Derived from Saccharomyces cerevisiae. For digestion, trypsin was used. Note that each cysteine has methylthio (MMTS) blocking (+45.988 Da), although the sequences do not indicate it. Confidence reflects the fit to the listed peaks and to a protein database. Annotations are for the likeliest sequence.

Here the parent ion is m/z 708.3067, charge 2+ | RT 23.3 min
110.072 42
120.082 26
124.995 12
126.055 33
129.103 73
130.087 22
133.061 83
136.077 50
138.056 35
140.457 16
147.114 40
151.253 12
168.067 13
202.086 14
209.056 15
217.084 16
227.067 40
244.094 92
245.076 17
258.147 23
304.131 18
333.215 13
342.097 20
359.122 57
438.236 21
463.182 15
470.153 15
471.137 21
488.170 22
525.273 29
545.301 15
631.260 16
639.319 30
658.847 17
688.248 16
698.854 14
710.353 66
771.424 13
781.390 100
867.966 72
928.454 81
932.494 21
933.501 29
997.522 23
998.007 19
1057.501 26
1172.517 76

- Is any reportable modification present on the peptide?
  No modification to report.

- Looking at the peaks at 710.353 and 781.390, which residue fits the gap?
  The step is 71.037; alanine (A) has residue mass 71.037 and matches it.

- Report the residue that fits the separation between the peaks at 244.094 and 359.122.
  Gap of 115.028 observed, consistent with residue mass 115.027 for aspartate (D).

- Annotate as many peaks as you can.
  {"781.390": "y7", "244.094": "b2", "928.454": "y8", "1172.517": "y10", "129.103": "y1-18", "710.353": "y6", "359.122": "b3", "136.077": "immonium Y", "147.114": "y1", "227.067": "b2-17", "639.319": "y5", "525.273": "y4", "120.082": "immonium F", "1057.501": "y9", "258.147": "y2-17", "130.087": "y1-17", "488.170": "b4", "471.137": "b4-17", "438.236": "y3", "342.097": "b3-17", "463.182": "internal DEFA", "470.153": "b4-18"}

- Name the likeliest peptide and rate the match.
  #1 DQDEFAANSYQK (0.99)

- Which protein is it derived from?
  3-ketoacyl-CoA thiolase, peroxisomal (POT1, P27796), residues 203 to 214.